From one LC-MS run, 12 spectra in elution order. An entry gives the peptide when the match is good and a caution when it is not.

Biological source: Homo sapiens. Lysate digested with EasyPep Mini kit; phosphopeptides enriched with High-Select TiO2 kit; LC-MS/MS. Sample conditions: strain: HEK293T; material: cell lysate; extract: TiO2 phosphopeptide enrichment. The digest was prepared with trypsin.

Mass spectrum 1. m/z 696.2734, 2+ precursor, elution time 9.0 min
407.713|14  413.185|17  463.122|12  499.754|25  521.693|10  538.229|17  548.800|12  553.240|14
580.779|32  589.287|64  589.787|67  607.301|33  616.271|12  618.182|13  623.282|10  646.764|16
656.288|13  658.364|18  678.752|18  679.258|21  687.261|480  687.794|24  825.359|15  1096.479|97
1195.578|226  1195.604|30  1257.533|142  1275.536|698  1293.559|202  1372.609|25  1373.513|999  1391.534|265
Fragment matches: 658.364 y(5), 825.359 y(6) +S(+79.97), 413.185 y(6)++, 1096.479 y(9) +PSS, 407.713 y(7)-H3PO4++, 499.754 y(9)-H3PO4++, 463.122 b(4)-NH3, 687.261 precursor-H2O++, 1391.534 precursor
Match: QS(+79.97)PSSS(+79.97)PTRER
Reliability: fairly confident, 85%
Competing matches: something else, doubtful, 15%
Stretches of unproven order: Q1-S2, P3-S5, P7-R11

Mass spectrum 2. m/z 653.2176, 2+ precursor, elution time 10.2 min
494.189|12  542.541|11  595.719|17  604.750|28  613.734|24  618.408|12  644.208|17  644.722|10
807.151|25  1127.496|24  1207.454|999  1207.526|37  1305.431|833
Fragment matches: 494.189 y(8)-H3PO4++, 644.208 precursor-H2O++, 1305.431 precursor
Match: GYS(+79.97)DRDGY(+79.97)GR
Reliability: tentative, 50%
Competing matches: GY(+79.97)SDRDGY(+79.97)GR, doubtful, 5%; GY(+79.97)S(+79.97)DRDGYGR, doubtful, 5%; something else, tentative, 40%

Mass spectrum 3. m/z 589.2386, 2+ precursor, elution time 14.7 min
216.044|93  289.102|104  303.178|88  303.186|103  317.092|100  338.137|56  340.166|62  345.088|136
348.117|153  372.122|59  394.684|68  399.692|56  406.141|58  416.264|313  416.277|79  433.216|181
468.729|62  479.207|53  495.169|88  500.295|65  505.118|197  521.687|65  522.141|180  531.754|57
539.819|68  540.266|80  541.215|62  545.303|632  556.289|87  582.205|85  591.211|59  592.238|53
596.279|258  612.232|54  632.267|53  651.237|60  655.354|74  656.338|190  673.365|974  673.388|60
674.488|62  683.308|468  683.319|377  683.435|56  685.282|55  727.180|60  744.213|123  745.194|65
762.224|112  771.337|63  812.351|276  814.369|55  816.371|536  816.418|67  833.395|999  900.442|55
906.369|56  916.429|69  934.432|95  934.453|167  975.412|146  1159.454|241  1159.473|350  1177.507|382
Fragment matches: 303.178 y(2) +QR, 416.264 y(3) +L, 545.303 y(4) +E, 673.365 y(5) +Q, 833.395 y(6) +C(+57.02), 934.432 y(7) +T, 345.088 b(2) +Y(+79.97)T, 505.118 b(3) +C(+57.02), 762.224 b(5) +QE, 655.354 y(5)-H2O, 656.338 y(5)-NH3, 816.371 y(6)-NH3, 916.429 y(7)-H2O, 744.213 b(5)-H2O, 745.194 b(5)-NH3, 216.044 a(1), 317.092 a(2)
Match: Y(+79.97)TC(+57.02)QELQR
Reliability: confident, 99%
Competing matches: -
Stretches of unproven order: Q7-R8

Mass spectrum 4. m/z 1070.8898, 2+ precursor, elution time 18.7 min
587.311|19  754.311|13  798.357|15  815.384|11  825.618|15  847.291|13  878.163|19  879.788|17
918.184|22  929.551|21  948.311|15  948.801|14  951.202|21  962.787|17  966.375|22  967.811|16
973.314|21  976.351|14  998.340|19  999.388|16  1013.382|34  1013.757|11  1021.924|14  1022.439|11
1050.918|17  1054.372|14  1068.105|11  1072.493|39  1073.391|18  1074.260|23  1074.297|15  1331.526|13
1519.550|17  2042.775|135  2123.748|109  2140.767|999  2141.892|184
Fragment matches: 587.311 y(5), 754.311 y(6) +S(+79.97), 1519.550 y(11), 948.311 b(14)++, 2140.767 precursor
Match: C(+57.02)MMAQY(+79.97)NRHDS(+79.97)PEDVK
Reliability: fairly confident, 90%
Competing matches: -
Stretches of unproven order: C1-Q5, Y6-D10, P12-D14, V15-K16

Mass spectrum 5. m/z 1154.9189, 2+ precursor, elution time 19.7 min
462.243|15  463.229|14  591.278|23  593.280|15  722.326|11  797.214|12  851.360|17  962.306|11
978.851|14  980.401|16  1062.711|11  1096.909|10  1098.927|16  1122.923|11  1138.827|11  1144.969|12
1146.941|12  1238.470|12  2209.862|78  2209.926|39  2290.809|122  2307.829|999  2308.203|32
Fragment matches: 591.278 y(5), 722.326 y(6) +M, 851.360 y(7) +E, 980.401 y(8) +E, 1238.470 y(10) +EE, 797.214 b(6)-H2O, 1122.923 precursor-CH4SO++
Match: QEEM(+15.99)NS(+79.97)QQEEEEMETDAR
Reliability: fairly confident, 90%
Competing matches: -
Stretches of unproven order: Q1-Q8, E14-R18

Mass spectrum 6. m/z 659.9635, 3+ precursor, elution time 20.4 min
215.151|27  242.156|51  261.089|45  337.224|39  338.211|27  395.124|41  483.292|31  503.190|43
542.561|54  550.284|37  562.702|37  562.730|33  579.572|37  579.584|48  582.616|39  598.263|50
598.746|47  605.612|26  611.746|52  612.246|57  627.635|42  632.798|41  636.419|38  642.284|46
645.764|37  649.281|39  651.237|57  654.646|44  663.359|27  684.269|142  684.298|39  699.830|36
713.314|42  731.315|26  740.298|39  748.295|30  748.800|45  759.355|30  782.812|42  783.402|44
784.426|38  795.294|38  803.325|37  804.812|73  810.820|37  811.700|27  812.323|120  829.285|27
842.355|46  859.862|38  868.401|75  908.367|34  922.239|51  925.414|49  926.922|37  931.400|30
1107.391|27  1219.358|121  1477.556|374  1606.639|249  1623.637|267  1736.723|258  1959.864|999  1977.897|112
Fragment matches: 684.269 y(10)++, 748.295 y(11)++ +Q, 1623.637 y(12) +Q, 812.323 y(12)++, 1736.723 y(13) +I, 579.584 y(13)+++, 925.414 y(14)++ +L, 483.292 b(4), 783.402 b(7) +QGD, 1477.556 y(11)-H2O, 1606.639 y(12)-NH3, 803.325 y(12)-H2O++, 859.862 y(13)-H2O++, 337.224 b(3)-H2O, 338.211 b(3)-NH3, 748.800 y(11)++ M+1
Match: QLIQQGDY(+79.97)RQENYDK
Reliability: tentative, 55%
Competing matches: QLIQQGDYRQENY(+79.97)DK, doubtful, 35%

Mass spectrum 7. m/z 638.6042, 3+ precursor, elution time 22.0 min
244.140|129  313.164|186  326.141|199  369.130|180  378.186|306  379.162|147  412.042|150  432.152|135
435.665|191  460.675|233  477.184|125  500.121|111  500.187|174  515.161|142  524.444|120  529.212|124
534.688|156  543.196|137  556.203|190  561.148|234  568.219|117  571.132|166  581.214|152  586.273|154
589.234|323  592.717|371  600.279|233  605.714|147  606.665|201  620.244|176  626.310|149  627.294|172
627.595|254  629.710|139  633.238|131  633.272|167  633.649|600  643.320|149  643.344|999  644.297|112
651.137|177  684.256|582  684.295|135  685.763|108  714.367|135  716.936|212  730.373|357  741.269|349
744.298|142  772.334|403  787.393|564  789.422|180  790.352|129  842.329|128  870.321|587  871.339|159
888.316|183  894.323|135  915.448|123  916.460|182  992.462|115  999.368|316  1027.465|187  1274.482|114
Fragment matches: 643.344 y(5), 730.373 y(6) +S, 787.393 y(7) +G, 915.448 y(8) +Q, 244.140 b(2) +RS, 684.256 b(5) +S(+79.97)LC(+57.02), 741.269 b(6) +G, 870.321 b(7) +E, 435.665 b(7)++, 999.368 b(8) +E, 500.187 b(8)++, 592.717 b(10)++ +QG, 626.310 y(5)-NH3, 1027.465 y(9)-NH3, 313.164 b(3)-H3PO4, 586.273 b(5)-H3PO4, 772.334 b(7)-H3PO4, 842.329 a(7)
Match: RSS(+79.97)LC(+57.02)GEEQGSPEELR
Reliability: leaning, 70%
Competing matches: RS(+79.97)SLC(+57.02)GEEQGSPEELR, doubtful, 30%

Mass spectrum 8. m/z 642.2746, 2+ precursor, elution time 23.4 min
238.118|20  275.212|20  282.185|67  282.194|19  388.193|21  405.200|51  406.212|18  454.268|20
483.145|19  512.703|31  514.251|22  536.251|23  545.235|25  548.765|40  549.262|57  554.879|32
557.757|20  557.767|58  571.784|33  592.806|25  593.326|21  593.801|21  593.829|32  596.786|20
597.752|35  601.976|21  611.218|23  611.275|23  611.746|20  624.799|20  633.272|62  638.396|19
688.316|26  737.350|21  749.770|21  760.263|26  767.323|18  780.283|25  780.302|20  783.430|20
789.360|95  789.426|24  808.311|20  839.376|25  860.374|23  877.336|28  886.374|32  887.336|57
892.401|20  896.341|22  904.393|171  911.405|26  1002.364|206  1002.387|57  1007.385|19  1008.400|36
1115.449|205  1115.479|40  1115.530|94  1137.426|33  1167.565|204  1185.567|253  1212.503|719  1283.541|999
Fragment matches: 405.200 y(3) +EEK, 887.336 y(7), 1002.364 y(8) +D, 1115.449 y(9) +I, 1212.503 y(10) +P, 282.185 b(3) +API, 780.283 b(7), 1008.400 b(9) +VE, 1137.426 b(10) +E, 688.316 y(6)-H3PO4, 789.360 y(7)-H3PO4, 904.393 y(8)-H3PO4, 557.767 y(10)-H3PO4++, 597.752 y(10)-H2O++, 633.272 precursor-H2O++, 1283.541 precursor, 483.145 int TS(+79.97)DV
Match: APIDTS(+79.97)DVEEK
Reliability: leaning, 80%
Competing matches: APIDT(+79.97)SDVEEK, doubtful, 20%

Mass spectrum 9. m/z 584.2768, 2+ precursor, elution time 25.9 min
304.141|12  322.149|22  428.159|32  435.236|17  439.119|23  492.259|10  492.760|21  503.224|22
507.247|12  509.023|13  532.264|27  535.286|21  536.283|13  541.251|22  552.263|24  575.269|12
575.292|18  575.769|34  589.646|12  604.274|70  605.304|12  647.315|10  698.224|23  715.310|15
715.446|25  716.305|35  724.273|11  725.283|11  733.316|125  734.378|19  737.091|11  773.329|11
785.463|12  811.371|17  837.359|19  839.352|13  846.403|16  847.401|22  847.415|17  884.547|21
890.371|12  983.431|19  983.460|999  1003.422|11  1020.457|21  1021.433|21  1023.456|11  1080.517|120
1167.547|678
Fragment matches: 503.224 y(3) +Y(+79.97)LK, 604.274 y(4) +T, 733.316 y(5) +E, 846.403 y(6) +I, 983.460 y(7) +H, 1080.517 y(8) +P, 322.149 b(3) +SPH, 435.236 b(4) +I, 1021.433 b(8), 715.310 y(5)-H2O, 304.141 b(3)-H2O, 647.315 b(6)-H2O, 1003.422 b(8)-H2O, 535.286 precursor-H3PO4++, 575.269 precursor-H2O++, 575.769 precursor-NH3++, 1167.547 precursor
Match: SPHIETY(+79.97)LK
Reliability: confident, 99%
Competing matches: -
Stretches of unproven order: Y7-L8

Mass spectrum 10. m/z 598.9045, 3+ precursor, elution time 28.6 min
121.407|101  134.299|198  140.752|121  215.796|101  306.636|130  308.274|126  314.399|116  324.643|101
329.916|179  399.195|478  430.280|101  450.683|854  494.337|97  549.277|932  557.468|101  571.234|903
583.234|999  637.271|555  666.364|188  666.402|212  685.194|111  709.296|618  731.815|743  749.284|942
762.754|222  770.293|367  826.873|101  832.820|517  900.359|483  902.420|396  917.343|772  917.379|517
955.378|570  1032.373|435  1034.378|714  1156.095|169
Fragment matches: 399.195 y(3) +HDK, 770.293 y(5) +Y(+79.97)Q, 917.343 y(6) +F, 1032.373 y(7) +D, 637.271 y(9)++ +QI, 709.296 y(11)++ +SG
Match: MMDSGQIDFY(+79.97)QHDK
Reliability: fairly confident, 90%
Competing matches: -
Stretches of unproven order: M1-D3, S4-G5, Q6-I7, Y10-Q11, H12-K14

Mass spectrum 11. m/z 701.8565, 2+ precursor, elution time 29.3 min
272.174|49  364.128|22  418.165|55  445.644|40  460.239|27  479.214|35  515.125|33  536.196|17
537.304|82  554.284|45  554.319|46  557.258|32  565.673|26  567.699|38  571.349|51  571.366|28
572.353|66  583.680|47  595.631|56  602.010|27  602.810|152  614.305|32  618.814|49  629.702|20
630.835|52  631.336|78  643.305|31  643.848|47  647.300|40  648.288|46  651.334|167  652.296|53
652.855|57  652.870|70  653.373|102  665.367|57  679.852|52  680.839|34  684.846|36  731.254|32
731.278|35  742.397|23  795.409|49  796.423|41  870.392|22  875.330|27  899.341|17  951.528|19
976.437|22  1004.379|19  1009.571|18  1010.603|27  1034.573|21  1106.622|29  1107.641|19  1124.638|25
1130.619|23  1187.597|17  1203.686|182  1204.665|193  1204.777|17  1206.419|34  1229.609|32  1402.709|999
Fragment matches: 571.349 y(5), 554.284 y(9)++, 602.810 y(10)++ +P, 651.334 y(11)++ +P, 537.304 b(5), 665.367 b(6) +Q, 1009.571 y(9)-H3PO4, 1106.622 y(10)-H3PO4, 1187.597 y(10)-NH3, 1203.686 y(11)-H3PO4, 1130.619 b(11)-H3PO4, 652.870 precursor-H3PO4++, 1402.709 precursor, 653.373 precursor-H3PO4++ M+1
Match: TPPLQQS(+79.97)PSVIR
Reliability: confident, 98%
Competing matches: -
Stretches of unproven order: L4-Q5, P8-R12

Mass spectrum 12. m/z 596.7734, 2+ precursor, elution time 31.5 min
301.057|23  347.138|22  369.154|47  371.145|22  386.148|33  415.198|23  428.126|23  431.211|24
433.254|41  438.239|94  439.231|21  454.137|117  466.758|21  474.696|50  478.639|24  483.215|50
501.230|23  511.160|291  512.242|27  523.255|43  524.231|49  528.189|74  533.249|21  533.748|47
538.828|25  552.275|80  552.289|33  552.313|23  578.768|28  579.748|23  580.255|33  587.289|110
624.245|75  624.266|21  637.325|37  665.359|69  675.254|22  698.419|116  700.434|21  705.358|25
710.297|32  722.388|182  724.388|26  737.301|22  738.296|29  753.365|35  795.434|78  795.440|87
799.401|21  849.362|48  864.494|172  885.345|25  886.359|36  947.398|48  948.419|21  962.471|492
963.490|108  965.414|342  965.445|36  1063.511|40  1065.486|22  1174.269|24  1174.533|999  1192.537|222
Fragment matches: 438.239 y(4), 552.275 y(5) +N, 665.359 y(6) +L, 722.388 y(7) +G, 965.414 y(8) +Y(+79.97), 483.215 y(8)++, 528.189 b(4), 705.358 y(7)-NH3, 947.398 y(8)-H2O, 474.696 y(8)-NH3++, 524.231 y(9)-NH3++, 454.137 b(3)-NH3, 511.160 b(4)-NH3, 624.245 b(5)-NH3, 737.301 b(6)-H2O, 738.296 b(6)-NH3, 885.345 b(7)-NH3
Match: QVY(+79.97)GLNFGSK
Reliability: confident, 99%
Competing matches: -
Stretches of unproven order: Q1-V2, F7-K10